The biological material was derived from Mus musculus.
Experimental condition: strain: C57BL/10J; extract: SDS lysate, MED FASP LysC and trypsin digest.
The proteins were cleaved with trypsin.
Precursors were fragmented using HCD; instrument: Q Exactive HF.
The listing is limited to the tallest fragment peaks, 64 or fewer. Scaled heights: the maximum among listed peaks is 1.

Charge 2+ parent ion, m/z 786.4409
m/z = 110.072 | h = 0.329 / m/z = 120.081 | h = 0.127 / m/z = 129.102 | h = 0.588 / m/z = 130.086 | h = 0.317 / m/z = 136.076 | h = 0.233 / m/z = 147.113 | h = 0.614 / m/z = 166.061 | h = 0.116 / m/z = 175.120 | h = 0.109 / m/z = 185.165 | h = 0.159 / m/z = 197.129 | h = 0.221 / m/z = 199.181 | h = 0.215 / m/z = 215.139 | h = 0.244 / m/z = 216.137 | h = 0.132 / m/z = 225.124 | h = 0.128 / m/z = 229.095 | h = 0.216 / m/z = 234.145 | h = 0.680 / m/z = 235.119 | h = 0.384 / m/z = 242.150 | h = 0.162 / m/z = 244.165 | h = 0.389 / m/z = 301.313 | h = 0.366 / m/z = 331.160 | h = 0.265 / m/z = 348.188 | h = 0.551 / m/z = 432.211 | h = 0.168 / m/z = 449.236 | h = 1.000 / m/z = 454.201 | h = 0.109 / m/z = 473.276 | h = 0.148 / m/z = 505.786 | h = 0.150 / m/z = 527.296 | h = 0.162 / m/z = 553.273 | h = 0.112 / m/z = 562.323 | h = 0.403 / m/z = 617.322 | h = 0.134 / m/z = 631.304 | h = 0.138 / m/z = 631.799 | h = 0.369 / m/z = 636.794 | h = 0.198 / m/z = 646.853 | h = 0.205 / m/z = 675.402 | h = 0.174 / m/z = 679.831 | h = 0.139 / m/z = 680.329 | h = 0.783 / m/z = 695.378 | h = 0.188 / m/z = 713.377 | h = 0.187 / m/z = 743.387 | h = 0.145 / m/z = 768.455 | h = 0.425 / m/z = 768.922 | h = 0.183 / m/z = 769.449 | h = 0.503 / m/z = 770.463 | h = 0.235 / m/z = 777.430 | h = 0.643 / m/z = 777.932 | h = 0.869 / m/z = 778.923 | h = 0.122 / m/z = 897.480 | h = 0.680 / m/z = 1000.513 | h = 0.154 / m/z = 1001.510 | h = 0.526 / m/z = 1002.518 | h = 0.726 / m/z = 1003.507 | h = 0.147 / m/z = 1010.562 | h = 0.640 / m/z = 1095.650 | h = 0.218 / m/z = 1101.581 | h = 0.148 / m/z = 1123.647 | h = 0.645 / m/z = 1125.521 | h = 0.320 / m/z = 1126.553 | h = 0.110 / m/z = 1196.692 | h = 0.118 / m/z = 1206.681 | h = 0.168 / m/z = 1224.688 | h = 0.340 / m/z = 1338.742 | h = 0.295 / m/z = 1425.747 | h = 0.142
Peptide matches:
1. LQERLQEILTNSK - 0.99
Theoretical neutral mass: 1570.8679 Da; Mass error: -0.4 ppm; Bond coverage: 8 of 12; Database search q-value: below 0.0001; Neutral mass: 1570.867 Da
Labelled peaks: y1-H2O+ = 129.10, y1-NH3+ = 130.09, y1+ = 147.11, int(LT-H2O) = 197.13, int(LT) = 215.14, y2-H2O+ = 216.14, b2-NH3+ = 225.12, y2+ = 234.15, b2+ = 242.15, y3-NH3+ = 331.16, y3+ = 348.19, y4-NH3+ = 432.21, y4+ = 449.24, b8++ = 505.79, b4+ = 527.30, y5+ = 562.32, y6+ = 675.40, precursor-H2O++ = 777.43, precursor-NH3++ = 777.93, b7+ = 897.48, b8+ = 1010.56, a9+ = 1095.65, b9+ = 1123.65, a10+ = 1196.69, b10-H2O+ = 1206.68, b10+ = 1224.69, b11+ = 1338.74